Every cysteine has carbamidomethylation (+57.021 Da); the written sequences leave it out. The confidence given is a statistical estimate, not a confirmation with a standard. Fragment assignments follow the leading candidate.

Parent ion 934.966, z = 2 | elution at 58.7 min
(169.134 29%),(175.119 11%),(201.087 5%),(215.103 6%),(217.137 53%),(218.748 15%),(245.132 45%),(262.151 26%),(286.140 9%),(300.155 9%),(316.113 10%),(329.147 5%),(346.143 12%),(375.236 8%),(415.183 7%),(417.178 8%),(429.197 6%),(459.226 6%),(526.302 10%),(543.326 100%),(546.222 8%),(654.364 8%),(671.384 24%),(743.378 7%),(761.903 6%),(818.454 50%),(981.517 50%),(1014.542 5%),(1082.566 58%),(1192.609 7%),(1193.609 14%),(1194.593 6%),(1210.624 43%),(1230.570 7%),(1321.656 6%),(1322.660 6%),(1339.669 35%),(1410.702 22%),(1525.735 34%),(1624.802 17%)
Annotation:
- y1 +R, 175.119
- y2 +S, 262.151
- y3 +I, 375.236
- y5 +PA, 543.326
- y6 +Q, 671.384
- y7 +F, 818.454
- y8 +Y, 981.517
- y9 +T, 1082.566
- y10 +Q, 1210.624
- y11 +E, 1339.669
- y12 +A, 1410.702
- y13 +D, 1525.735
- y14 +V, 1624.802
- b2 +IM, 245.132
- b4 +VD, 459.226
- y5-NH3, 526.302
- y6-NH3, 654.364
- y10-H2O, 1192.609
- y10-NH3, 1193.609
- y11-H2O, 1321.656
- a2, 217.137
- internal-AE, 201.087
- internal-VD, 215.103
- internal-VDA, 286.140
- internal-DAE, 316.113
- internal-AEQ, 329.147
- internal-MVD, 346.143
- internal-VDAE, 415.183
- internal-MVDA, 417.178
- y11-H2O M+1, 1322.660
Possible peptides:
1) IMVDAEQTYFQPAISR	99%
Modifications: none
Backbone bonds with an ion: 13 of 15
Protein match: Proline dehydrogenase 1, mitochondrial (slgA, Q04499)
Position in protein: 445-460
Observed mass: 1867.917 Da
Order not fixed by the main ion series: I1-M2, P12-A13

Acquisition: The sample comes from Drosophila melanogaster. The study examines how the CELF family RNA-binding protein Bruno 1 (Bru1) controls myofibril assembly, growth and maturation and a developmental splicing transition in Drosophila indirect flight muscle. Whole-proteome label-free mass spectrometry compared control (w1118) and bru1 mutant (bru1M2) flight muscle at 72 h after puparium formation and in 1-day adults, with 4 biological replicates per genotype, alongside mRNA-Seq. Experimental condition: material: flight muscle. Proteins were digested with trypsin. Instrument = Q Exactive HF; fragmentation = HCD.